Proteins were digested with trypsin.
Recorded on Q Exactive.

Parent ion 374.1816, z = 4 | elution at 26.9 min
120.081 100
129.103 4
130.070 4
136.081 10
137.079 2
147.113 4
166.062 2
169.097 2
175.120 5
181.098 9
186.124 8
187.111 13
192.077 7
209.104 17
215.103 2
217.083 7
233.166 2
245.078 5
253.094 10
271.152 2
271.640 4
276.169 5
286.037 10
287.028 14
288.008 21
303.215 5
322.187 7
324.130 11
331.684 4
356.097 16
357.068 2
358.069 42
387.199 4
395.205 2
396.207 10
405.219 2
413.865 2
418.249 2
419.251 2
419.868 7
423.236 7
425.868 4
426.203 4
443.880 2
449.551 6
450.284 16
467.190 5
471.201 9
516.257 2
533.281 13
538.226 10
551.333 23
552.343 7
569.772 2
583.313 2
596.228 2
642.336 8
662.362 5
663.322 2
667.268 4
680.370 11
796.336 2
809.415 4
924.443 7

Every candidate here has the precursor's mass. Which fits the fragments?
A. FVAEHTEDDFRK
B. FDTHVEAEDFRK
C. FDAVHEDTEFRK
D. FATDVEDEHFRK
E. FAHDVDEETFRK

The answer is E, FAHDVDEETFRK. Matched b and y ions stand at 4 for A, 4 for B, 6 for C, 5 for D and 12 for E.

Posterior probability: 99%
Annotated peaks: [(147.113, "y(1)"), (303.215, "y(2)"), (450.284, "y(3)"), (551.333, "y(4)"), (276.169, "y(4)^2"), (680.370, "y(5)"), (809.415, "y(6)"), (924.443, "y(7)"), (569.772, "y(9)^2"), (425.868, "y(10)^3"), (449.551, "y(11)^3"), (471.201, "b(4)"), (129.103, "y(1)-H2O"), (662.362, "y(5)-H2O"), (331.684, "y(5)-H2O^2"), (396.207, "y(6)-H2O^2"), (796.336, "b(7)-H2O"), (209.104, "internal AH"), (215.103, "internal DV"), (217.083, "internal DE-CO"), (245.078, "internal DE"), (253.094, "internal HD"), (324.130, "internal AHD"), (467.190, "internal HDVD"), (120.081, "Imm-F"), (426.203, "y(10)^3 iso1")]